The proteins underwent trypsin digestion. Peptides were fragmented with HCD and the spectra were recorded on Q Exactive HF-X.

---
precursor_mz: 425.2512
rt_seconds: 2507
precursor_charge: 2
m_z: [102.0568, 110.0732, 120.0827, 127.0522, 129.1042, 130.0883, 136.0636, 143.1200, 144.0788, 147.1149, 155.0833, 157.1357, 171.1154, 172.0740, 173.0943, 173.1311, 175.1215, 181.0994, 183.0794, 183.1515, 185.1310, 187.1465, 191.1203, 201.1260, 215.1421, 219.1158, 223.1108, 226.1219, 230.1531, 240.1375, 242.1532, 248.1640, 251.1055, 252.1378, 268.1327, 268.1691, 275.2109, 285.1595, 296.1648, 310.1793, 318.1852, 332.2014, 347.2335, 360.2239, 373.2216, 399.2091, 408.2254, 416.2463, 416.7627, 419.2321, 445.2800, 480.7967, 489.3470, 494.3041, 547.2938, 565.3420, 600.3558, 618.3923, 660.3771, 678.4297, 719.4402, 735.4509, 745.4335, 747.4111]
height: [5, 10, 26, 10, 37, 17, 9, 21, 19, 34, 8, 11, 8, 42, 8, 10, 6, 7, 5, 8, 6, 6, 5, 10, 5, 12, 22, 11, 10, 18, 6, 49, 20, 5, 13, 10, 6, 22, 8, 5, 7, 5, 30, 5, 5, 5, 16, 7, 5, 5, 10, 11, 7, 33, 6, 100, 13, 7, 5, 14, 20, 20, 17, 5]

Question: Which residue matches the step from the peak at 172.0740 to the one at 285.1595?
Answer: The gap amounts to 113.0855; the matching residue is leucine or isoleucine (L/I) at residue mass 113.0841.

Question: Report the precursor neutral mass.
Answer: 848.488 Da, i.e. (m/z − 1.00728) × 2.

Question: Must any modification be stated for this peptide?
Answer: No, none.

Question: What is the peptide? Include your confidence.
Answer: NGLAFVTK
Confidence in the match: firm

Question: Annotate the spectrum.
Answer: 120.0827 immonium F | 129.1042 y1-H2O | 130.0883 y1-NH3 | 143.1200 internal GL-CO | 144.0788 a2 | 147.1149 y1 | 157.1357 internal LA-CO | 171.1154 internal GL | 172.0740 b2 | 173.1311 internal VT-CO | 185.1310 internal LA | 191.1203 internal AF-CO | 201.1260 internal VT | 219.1158 internal AF | 230.1531 y2-H2O | 242.1532 internal GLA | 248.1640 y2 | 268.1327 b3-NH3 | 285.1595 b3 | 318.1852 internal AFV | 332.2014 internal LAF | 347.2335 y3 | 416.2463 precursor-H2O 2+ | 419.2321 internal AFVT | 494.3041 y4 | 565.3420 y5 | 678.4297 y6 | 735.4509 y7